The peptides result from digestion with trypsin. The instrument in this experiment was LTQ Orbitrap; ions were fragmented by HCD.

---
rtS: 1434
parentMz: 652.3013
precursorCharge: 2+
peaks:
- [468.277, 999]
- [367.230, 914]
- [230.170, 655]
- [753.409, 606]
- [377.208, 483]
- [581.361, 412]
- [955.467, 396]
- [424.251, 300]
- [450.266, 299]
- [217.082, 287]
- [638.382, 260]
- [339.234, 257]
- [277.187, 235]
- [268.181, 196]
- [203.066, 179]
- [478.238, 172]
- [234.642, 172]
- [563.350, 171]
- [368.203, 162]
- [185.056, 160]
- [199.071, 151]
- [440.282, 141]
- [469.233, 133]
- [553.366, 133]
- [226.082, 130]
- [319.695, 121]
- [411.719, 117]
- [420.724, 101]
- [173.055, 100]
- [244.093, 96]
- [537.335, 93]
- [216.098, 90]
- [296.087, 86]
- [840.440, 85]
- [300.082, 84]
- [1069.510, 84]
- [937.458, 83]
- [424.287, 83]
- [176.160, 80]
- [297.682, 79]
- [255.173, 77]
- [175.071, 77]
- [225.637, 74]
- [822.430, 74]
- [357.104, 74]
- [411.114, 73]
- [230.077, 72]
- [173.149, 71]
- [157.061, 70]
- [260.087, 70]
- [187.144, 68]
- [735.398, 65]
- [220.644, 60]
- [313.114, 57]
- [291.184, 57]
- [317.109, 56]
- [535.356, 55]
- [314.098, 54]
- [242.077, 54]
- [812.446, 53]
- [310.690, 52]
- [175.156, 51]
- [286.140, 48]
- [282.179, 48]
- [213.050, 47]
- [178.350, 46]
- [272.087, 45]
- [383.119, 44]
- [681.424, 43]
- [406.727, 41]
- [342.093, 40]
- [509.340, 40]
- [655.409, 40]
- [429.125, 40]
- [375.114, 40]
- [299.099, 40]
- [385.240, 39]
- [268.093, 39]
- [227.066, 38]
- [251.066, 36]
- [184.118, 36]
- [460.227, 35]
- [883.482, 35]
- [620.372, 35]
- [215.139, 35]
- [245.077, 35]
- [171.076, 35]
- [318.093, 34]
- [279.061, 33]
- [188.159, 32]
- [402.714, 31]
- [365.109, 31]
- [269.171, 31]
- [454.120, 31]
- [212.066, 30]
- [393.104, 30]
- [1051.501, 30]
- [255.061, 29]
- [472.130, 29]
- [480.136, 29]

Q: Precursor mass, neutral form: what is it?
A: Mass (neutral) 1302.588 Da, computed as (m/z − 1.00728) × 2.

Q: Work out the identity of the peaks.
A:
173.055	int GD
175.071	int DS-CO
185.056	int DS-H2O
187.144	int TL-CO
203.066	int DS
215.139	int TL
216.098	int NE-CO
217.082	y2-H2O+
226.082	int NE-H2O
230.077	int DN
230.170	intact tag
242.077	int GDS-H2O
244.093	int NE
260.087	int GDS
286.140	int LGD
299.099	int SDN-H2O
300.082	int DSD-H2O
317.109	int SDN
318.093	int DSD
339.234	a1+
367.230	b1+
368.203	b5-H2O++
375.114	int GDSD
377.208	b5++
411.719	b6-H2O++
420.724	b6++
440.282	a2+
450.266	b2-H2O+
468.277	b2+
469.233	b7-H2O++
478.238	b7++
553.366	a3+
563.350	b3-H2O+
581.361	b3+
620.372	b4-H2O+
638.382	b4+
735.398	b5-H2O+
753.409	b5+
812.446	a6+
822.430	b6-H2O+
840.440	b6+
937.458	b7-H2O+
955.467	b7+
1051.501	b8-H2O+
1069.510	b8+

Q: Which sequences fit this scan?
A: [TMT6plex]-HTLGDSDNES
Reliability: high, 99%